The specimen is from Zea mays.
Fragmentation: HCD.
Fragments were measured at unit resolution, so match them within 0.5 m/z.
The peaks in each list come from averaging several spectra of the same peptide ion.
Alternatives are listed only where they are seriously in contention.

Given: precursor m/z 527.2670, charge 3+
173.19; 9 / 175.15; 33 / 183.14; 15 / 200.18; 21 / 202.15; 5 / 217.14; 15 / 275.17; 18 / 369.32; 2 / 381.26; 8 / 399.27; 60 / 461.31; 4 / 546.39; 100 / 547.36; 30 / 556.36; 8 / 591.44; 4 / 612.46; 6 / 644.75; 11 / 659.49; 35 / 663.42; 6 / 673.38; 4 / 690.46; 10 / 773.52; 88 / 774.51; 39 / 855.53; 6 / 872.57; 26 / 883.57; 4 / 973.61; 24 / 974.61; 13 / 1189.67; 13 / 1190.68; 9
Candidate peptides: {"YQVSETVNIFSHR": 0.99}
Theoretical neutral mass: 1578.7791 Da
Stretches of unproven order: Y1-Q2, S4-E5, S11-H12
Identified fragments: y1 at 175.15; y3^2+ at 200.18; b2-NH3 at 275.17; y3-H2O at 381.26; y3 at 399.27; y4 at 546.39; y4 13C at 547.36; b10^2+ at 591.44; y11^2+ at 644.75; y5 at 659.49; b6-H2O at 690.46; y6 at 773.52; y6 13C at 774.51; y7-NH3 at 855.53; y7 at 872.57; y8 at 973.61; y8 13C at 974.61; y10 at 1189.67; y10 13C at 1190.68